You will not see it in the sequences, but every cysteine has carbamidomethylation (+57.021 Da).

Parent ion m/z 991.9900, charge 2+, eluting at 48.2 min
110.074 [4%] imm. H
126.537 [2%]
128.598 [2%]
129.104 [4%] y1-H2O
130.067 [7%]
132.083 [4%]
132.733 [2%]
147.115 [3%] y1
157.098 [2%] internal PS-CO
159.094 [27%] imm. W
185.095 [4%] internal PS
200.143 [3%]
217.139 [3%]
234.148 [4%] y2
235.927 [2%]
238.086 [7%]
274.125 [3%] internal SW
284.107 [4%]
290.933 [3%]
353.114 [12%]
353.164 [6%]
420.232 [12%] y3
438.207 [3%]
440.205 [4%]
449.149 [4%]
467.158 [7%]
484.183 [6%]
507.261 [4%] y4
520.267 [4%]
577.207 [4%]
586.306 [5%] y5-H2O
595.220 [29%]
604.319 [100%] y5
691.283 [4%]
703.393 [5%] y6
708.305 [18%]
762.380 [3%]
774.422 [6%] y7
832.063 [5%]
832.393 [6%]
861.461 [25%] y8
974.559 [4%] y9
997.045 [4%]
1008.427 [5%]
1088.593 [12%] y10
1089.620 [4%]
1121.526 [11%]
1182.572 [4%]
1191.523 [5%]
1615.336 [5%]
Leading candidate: EHSNQLWNISAVPSWSK
ID confidence: 90%
PTMs: none
Elemental formula: C89H131N25O27
Theoretical neutral mass: 1981.9646 Da
From protein: Serine/threonine-protein phosphatase 2A activator (PTPA, Q15257)
Order not fixed by the main ion series: E1-W7

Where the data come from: Species sampled: Homo sapiens. Tandem mass spectra were obtained by HCD.